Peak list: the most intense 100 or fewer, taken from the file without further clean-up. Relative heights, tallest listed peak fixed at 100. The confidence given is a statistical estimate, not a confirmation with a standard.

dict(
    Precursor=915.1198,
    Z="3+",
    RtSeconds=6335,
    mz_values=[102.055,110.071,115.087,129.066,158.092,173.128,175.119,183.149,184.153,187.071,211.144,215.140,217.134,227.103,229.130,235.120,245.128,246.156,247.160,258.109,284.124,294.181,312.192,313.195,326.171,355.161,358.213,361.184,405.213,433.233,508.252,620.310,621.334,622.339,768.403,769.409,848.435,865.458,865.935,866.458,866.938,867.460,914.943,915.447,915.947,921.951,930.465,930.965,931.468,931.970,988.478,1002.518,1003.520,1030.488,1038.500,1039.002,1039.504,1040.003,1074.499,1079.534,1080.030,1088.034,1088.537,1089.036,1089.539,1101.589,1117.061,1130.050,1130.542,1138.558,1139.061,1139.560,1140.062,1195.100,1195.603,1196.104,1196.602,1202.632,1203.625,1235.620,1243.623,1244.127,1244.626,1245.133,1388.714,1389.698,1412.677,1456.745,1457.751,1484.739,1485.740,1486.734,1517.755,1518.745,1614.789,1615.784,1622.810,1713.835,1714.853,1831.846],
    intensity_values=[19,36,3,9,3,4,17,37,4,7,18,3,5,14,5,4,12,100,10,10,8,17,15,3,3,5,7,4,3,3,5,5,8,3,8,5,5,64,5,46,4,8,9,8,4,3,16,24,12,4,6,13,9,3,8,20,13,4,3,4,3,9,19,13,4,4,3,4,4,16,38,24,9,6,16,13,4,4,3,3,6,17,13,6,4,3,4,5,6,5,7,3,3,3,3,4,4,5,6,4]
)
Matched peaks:
- y1, 175.119
- y2, 246.156
- y3, 361.184
- y4, 508.252
- y5, 621.334
- y6, 768.403
- y7, 865.458
- y7^2+, 433.233
- y8, 1002.518
- y9, 1101.589
- y10, 1202.632
- y11, 1388.714
- y12, 1517.755
- y14^2+, 865.935
- y15^2+, 930.465
- y17^2+, 1038.500
- y18^2+, 1088.034
- y19^2+, 1138.558
- y20^2+, 1195.100
- y21^2+, 1243.623
- b2, 129.066
- b3, 258.109
- b4, 355.161
- b18^2+, 988.478
- y1-NH3, 158.092
- y2-NH3, 229.130
- y7-NH3, 848.435
- y14-NH3, 1713.835
- y15-NH3^2+, 921.951
- y19-NH3^2+, 1130.050
- internal PL-CO, 183.149
- internal GE, 187.071
- internal PL, 211.144
- internal LT, 215.140
- internal PF-CO, 217.134
- internal EP, 227.103
- internal HP, 235.120
- internal PF, 245.128
- internal GEP, 284.124
- internal PLT-H2O, 294.181
- internal PLT, 312.192
- internal PFL, 358.213
- internal PFLFD, 620.310
- imm E, 102.055
- imm H, 110.071
- internal PL-CO 13C, 184.153
- y2 13C, 247.160
- internal PLT 13C, 313.195
- y5 13C, 622.339
- y6 13C, 769.409
- y7 13C, 866.458
- y7 13C2, 867.460
- y15^2+ 13C, 930.965
- y15^2+ 13C2, 931.468
- y15^2+ 13C3, 931.970
- y8 13C, 1003.520
- y18^2+ 13C, 1088.537
- y18^2+ 13C2, 1089.036
- y18^2+ 13C3, 1089.539
- y19-NH3^2+ 13C, 1130.542
- y19^2+ 13C, 1139.061
- y19^2+ 13C2, 1139.560
- y19^2+ 13C3, 1140.062
- y20^2+ 13C, 1195.603
- y20^2+ 13C2, 1196.104
- y20^2+ 13C3, 1196.602
- y21^2+ 13C, 1244.127
- y21^2+ 13C2, 1244.626
- y21^2+ 13C3, 1245.133
Interpretation: AGEPLTVTDEGREWTVHPFLFDAR
Confidence: 99%
Competing matches: none
PTMs: none; Formula: C124H183N33O38; Calculated mass: 2742.3402 Da; Mass error: -0.9 ppm; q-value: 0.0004; Organism: Haloferax volcanii; Residues whose order the peaks leave open: A1-G2, T8-D9, G11-R12

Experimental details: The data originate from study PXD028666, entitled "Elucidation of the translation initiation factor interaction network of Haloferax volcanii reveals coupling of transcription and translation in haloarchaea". Source species: Haloferax volcanii. The sample: material: cytoplasmic extract, nickel affinity eluate; extract: His6-tag co-affinity isolation, tryptic digest. The proteins were cleaved with trypsin. MS/MS on LTQ Orbitrap Velos, fragmentation by HCD.